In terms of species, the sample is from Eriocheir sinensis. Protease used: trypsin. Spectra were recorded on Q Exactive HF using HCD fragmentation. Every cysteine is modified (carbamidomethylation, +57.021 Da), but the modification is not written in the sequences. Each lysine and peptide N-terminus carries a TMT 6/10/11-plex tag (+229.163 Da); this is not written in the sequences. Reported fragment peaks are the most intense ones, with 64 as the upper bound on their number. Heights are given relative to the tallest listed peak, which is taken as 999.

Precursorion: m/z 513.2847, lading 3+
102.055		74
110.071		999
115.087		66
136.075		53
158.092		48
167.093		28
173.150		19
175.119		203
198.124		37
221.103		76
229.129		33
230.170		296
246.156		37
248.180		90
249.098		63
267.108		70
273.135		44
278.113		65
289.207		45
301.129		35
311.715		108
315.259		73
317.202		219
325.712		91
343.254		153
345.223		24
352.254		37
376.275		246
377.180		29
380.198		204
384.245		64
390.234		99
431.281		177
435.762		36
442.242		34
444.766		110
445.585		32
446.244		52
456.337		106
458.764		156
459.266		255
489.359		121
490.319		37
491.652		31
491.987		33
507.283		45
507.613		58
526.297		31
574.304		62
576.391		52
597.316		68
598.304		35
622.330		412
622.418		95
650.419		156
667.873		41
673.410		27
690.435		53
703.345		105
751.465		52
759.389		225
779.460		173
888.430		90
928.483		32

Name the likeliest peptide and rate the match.
- IIGHEHYNVAR (99%)

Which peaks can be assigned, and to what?
110.07 = imm. H | 622.33 = y5+ | 230.17 = intact tag | 459.27 = y4+ | 759.39 = y6+ | 380.20 = y6++ | 175.12 = y1+ | 779.46 = b5+ | 650.42 = b4+ | 458.76 = b6++ | 343.25 = b1+ | 456.34 = b2+ | 390.23 = b5++ | 622.42 = a4+ | 325.71 = b4++ | 888.43 = y7+ | 102.06 = imm. E | 315.26 = a1+ | 267.11 = internal HE | 597.32 = b8++ | 278.11 = internal YN | 249.10 = internal HE-H2O | 507.61 = precursor-NH3+++ | 136.08 = imm. Y | 751.47 = a5+ | 158.09 = y1-NH3+ | 507.28 = precursor-H2O+++ | 273.14 = internal HY-CO | 246.16 = y2+ | 598.30 = y10++ | 301.13 = internal HY | 442.24 = y4-NH3+ | 229.13 = y2-NH3+ | 377.18 = internal YNV | 345.22 = y3+

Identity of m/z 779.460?
The peak at m/z 779.460 is assigned to b5+, which represents the first 5 residues (IIGHE), charge 1+.

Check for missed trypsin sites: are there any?
No, none.

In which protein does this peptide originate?
ATP synthase subunit beta (ATPase, A0AAF0Z413), residues 409 to 419.

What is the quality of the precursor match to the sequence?
The calculated m/z is 513.2861, so the error is -2.7 ppm.